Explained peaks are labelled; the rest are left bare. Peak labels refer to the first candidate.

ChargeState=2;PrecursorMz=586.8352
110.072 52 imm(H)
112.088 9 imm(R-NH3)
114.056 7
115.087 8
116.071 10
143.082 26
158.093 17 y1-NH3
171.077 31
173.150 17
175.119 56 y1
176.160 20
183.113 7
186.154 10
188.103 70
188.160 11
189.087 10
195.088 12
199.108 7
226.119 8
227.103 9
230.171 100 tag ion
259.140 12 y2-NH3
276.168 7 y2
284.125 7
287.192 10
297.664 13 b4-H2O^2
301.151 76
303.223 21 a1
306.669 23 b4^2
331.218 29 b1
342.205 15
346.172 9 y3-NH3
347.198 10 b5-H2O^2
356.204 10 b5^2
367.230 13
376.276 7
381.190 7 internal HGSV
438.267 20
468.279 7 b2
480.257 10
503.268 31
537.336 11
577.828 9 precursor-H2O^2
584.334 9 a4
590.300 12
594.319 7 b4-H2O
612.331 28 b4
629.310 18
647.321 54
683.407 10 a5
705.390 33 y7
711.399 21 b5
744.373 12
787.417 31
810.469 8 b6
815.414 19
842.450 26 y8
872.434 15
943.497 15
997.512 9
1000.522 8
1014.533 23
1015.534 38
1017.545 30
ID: (tmt)-THGSVVSTR
Confidence: 0.99
Error: +3.9 ppm | From protein: Fatty acid-binding protein, heart (Fabp3, P11404) | Organism: Mus musculus | Measured neutral mass: 1171.656 Da | Residues the ladder does not order: G3-S4

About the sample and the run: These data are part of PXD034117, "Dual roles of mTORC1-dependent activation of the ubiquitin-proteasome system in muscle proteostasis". Biological source: Mus musculus. Experimental condition: material: skeletal muscle. Proteolytic enzyme: trypsin. Data acquired on Q Exactive HF.